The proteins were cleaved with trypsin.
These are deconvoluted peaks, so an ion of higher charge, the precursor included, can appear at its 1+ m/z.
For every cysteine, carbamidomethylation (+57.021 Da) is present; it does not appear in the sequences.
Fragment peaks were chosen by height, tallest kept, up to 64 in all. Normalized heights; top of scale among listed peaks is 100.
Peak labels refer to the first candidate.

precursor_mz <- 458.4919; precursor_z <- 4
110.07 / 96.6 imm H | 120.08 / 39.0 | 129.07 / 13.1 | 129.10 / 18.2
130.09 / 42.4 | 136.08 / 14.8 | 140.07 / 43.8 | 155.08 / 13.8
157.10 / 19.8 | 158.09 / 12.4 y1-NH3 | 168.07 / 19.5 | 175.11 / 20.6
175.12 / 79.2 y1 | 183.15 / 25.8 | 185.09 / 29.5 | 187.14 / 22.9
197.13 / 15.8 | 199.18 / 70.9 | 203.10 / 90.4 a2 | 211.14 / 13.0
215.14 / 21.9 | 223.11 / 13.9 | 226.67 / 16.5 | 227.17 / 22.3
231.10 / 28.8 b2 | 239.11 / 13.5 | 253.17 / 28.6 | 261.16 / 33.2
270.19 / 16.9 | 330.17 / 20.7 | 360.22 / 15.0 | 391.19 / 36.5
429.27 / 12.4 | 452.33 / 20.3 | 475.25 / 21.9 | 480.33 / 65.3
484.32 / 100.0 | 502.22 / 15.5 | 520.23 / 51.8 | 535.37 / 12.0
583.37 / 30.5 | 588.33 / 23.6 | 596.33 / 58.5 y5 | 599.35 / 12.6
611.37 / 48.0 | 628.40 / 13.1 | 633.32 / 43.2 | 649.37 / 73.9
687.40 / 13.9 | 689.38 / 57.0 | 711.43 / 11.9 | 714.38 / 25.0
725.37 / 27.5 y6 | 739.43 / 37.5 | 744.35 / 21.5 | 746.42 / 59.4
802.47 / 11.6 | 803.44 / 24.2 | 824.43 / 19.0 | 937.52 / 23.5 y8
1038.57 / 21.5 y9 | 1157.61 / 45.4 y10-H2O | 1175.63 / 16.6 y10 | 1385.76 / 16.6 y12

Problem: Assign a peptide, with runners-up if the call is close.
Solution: TEAGSPLHTLVEHGINR
Confidence in the match: 0.99